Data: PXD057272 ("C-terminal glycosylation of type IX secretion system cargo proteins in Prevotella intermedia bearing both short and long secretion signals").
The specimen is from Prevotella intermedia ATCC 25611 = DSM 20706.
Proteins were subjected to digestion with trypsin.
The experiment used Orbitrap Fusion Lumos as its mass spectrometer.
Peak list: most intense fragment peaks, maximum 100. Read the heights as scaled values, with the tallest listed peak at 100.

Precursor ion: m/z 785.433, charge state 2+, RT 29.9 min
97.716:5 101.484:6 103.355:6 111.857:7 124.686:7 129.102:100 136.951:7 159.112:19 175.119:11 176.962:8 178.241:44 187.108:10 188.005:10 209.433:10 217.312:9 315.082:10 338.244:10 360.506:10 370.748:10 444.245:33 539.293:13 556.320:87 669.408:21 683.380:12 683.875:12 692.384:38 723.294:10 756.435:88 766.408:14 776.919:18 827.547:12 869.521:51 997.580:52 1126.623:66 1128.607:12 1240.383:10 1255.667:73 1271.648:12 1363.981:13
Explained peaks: 175.119 -> y1 | 556.320 -> y5 | 669.408 -> y6 | 756.435 -> y7 | 869.521 -> y8 | 997.580 -> y9 | 1126.623 -> y10 | 1255.667 -> y11 | 692.384 -> y12²⁺ | 187.108 -> b2 | 444.245 -> b4 | 539.293 -> y5-NH3 | 683.380 -> y12-H2O²⁺ | 683.875 -> y12-NH3²⁺ | 159.112 -> a2 | 776.919 -> precursor-NH3²⁺
Best candidate: SVKQ(+0.98)EQLSIPVNAR (moderate, 75%); or SVKQ(+0.98)EQISIPVNAR (very low, 20%)